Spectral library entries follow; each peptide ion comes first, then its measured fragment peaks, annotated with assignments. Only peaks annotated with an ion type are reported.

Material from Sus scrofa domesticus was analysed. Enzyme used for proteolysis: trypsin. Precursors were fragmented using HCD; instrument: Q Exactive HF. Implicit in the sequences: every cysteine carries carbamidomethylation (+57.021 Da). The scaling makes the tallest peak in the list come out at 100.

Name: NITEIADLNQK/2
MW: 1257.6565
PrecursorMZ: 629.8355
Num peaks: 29
87.056 2 a1
88.040 7 imm. D
101.071 10 imm. Q
102.056 10 imm. E
129.103 3 y1-H2O
130.086 1 y1-NH3
147.113 2 y1
200.140 100 a2
211.108 3 b2-NH3
228.135 28 b2
257.161 2 y2-H2O
258.145 4 y2-NH3
275.170 3 y2
300.155 4 internal IAD
311.172 7 b3-H2O
329.182 4 b3
372.187 5 y3-NH3
389.215 12 y3
440.213 5 b4-H2O
458.225 4 b4
485.269 2 y4-NH3
502.297 9 y4
617.325 8 y5
625.318 2 b6-NH3
671.339 3 y6-NH3
688.363 14 y6
801.447 11 y7
930.484 7 y8
1031.536 24 y9
Posterior probability: 99%